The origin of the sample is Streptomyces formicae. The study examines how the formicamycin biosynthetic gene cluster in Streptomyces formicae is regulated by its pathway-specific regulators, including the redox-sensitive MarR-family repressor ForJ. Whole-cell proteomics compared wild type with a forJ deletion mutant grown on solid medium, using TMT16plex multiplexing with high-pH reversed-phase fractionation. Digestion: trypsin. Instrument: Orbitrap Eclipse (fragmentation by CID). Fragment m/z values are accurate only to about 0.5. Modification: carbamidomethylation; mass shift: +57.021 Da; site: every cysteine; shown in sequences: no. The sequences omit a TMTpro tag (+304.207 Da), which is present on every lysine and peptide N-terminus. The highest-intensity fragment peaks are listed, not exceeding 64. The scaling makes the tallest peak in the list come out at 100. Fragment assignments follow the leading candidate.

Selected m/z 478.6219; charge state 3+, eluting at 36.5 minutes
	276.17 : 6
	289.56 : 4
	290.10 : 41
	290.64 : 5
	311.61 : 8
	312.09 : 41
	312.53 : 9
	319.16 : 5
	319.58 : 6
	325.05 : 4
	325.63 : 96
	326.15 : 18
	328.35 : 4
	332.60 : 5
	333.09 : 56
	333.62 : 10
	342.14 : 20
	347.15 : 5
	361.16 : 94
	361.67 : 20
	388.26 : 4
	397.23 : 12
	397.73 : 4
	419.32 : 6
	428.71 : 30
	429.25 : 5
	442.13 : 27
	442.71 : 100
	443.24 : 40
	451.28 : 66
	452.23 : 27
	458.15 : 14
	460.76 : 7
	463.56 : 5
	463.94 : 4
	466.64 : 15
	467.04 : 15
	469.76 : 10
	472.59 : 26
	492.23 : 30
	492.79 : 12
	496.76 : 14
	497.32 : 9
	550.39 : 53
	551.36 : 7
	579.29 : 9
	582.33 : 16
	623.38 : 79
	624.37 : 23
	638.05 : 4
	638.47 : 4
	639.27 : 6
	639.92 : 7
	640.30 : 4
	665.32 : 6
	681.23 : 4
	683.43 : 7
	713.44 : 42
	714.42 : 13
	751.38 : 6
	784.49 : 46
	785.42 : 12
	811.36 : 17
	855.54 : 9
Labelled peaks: 451.28 (y1 +K), 550.39 (y2 +V), 713.44 (y3 +Y), 784.49 (y4 +A), 855.54 (y5 +A), 428.71 (y5++), 496.76 (y6++ +H), 579.29 (b2 +HH), 290.10 (b2++), 325.63 (b3++ +A), 361.16 (b4++ +A), 442.71 (b5++ +Y), 492.23 (b6++ +V), 472.59 (precursor-H2O+++), 452.23 (y1 13C), 714.42 (y3 13C), 785.42 (y4 13C)
Best candidate: HHAAYVK, 0.99
Calculated mass: 1432.8436 Da
Error: +0.2 ppm
Explained intensity: 54%
Cleavages seen: 6 of 6
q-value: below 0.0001
Order not shown by the fragments: none